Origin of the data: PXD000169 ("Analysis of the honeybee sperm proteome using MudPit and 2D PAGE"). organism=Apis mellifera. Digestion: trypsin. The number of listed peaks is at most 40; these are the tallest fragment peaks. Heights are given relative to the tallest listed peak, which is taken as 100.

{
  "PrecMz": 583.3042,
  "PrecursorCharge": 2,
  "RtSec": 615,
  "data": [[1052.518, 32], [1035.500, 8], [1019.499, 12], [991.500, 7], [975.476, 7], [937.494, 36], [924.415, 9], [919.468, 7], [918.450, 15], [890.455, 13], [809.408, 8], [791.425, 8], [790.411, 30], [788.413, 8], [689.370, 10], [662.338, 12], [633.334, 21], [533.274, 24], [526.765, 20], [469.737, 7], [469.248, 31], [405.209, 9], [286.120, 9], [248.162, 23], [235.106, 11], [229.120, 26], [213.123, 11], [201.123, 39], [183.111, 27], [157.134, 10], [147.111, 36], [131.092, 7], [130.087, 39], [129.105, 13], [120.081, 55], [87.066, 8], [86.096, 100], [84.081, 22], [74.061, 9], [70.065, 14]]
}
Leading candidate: LDFTRPGMTK (prob. 99%)
Modified residues: none
Backbone bonds with an ion: 7 of 9
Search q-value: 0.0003
Stretches of unproven order: P6-M8
Peak labels:
immonium L/I	86.096
immonium F	120.081
y1-17	130.087
a2	201.123
y8	937.494
y1	147.111
y9	1052.518
y8^2	469.248
y7	790.411
b2	229.120
y5	533.274
y2	248.162
immonium K-17	84.081
b5	633.334
y9^2	526.765
b8	918.450
immonium P	70.065
y1-18	129.105
a8	890.455
b9	1019.499
y6	689.370
int PGM	286.120
immonium T	74.061
y7+i	791.425
y9-17	1035.500
y1-17+i	131.092
a9	991.500
y8-18	919.468